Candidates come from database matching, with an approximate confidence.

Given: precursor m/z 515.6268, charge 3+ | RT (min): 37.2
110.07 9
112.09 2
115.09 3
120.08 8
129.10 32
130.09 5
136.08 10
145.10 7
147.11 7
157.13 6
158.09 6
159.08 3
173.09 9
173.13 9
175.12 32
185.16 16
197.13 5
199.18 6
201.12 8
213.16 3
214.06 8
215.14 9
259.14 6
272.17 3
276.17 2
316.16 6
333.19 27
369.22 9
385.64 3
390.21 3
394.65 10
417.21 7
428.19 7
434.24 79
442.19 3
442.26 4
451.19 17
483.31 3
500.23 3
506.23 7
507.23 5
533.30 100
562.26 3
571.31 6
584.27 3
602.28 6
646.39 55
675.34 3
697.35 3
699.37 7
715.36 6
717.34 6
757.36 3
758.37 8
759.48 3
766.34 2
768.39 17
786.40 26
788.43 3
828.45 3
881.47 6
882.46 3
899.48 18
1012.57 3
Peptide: IAKEEGASIIVTGTR, 99%
Modified residues: none; Precursor mass error: +1.0 ppm; Bonds covered: 10 of 14; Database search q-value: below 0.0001; Protein's organism: Dreissena polymorpha; Precursor neutral mass: 1543.859 Da
Interpreted peaks:
175.12  y1
276.17  y2
333.19  y3
434.24  y4
533.30  y5
646.39  y6
759.48  y7
442.26  b4
571.31  b5
699.37  b7
786.40  b8
899.48  b9
1012.57  b10
158.09  y1-NH3
259.14  y2-NH3
316.16  y3-NH3
417.21  y4-NH3
768.39  b8-H2O
881.47  b9-H2O
882.46  b9-NH3
157.13  a2
159.08  int. AS
173.13  int. SI-CO
185.16  int. IV-CO
201.12  int. SI
213.16  int. IV
112.09  immonium R-NH3

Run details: Source organism: Dreissena polymorpha. Cleavage enzyme: trypsin. Which instrument? Q Exactive.